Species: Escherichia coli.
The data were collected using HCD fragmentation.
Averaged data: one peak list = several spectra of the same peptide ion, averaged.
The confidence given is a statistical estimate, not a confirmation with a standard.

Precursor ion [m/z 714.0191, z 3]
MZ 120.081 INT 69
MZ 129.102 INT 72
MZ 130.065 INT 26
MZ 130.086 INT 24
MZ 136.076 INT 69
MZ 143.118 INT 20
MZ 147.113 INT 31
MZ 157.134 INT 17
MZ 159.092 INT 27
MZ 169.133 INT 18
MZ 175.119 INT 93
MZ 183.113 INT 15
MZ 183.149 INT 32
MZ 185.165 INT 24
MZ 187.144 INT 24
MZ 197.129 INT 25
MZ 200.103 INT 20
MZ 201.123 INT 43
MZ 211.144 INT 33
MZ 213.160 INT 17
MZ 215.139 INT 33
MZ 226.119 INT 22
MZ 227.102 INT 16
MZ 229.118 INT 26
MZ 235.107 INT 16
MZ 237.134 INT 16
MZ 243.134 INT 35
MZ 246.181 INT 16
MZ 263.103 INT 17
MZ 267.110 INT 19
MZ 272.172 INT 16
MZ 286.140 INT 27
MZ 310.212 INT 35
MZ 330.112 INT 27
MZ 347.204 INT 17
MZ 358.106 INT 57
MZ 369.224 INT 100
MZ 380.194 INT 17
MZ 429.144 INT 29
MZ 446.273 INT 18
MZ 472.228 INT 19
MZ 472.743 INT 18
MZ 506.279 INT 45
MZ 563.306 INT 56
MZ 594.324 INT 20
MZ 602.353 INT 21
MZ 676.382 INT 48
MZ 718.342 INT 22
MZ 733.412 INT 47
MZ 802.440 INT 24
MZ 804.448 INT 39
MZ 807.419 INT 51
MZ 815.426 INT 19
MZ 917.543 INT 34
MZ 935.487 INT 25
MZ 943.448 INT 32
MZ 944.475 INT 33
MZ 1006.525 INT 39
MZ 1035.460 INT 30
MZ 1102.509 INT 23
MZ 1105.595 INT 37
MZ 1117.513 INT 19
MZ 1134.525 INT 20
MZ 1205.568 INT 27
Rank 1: C(pyrocam)DVAQLEHVVAMAGIGHPPR (prob. 99%)
Backbone bonds with an ion: 13 of 19 | Residues whose order the peaks leave open: C1-V3, Q5-V9
Peak identities:
y1 175.119
y2 272.172
y3 369.224
y4 506.279
y5 563.306
y6 676.382
y7 733.412
y8 804.448
y9 935.487
y10 1006.525
y11 1105.595
b3 358.106
b4 429.144
b9 1035.460
b10 1134.525
b11 1205.568
y12-NH3++ 594.324
a3 330.112
DVA internal 286.140
LEH internal 380.194